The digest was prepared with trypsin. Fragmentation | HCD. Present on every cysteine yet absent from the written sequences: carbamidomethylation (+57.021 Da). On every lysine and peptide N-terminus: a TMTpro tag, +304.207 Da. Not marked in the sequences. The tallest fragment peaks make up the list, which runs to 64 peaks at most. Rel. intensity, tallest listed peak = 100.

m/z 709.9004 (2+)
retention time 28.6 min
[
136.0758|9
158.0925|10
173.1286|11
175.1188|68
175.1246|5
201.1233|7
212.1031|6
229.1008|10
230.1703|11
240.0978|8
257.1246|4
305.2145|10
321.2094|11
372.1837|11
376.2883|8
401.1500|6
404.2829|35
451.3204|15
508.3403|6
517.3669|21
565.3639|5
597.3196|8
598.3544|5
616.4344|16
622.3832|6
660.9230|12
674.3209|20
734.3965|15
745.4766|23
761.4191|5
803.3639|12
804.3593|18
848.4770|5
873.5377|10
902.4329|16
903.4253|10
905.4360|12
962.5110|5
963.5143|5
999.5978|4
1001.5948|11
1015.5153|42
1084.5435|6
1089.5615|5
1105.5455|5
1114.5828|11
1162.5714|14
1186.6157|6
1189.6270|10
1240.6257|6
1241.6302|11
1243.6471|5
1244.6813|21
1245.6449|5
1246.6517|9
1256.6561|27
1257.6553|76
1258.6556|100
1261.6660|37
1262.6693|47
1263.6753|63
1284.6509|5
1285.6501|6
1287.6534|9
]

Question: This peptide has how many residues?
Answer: The peptide has 9 residues.

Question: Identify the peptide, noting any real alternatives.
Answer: VLVEQQQDR
Match probability: 99%

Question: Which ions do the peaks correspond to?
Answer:
  175.12 y1
  674.32 y5
  803.36 y6
  902.43 y7
  1015.52 y8
  404.28 b1
  517.37 b2
  616.43 b3
  745.48 b4
  873.54 b5
  1001.59 b6
  1244.68 b8
  158.09 y1-NH3
  376.29 a1
  305.21 cleaved tag

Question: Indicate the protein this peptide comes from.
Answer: Protein DDI1 homolog 2 (Ddi2, A2ADY9), residues 174 to 182.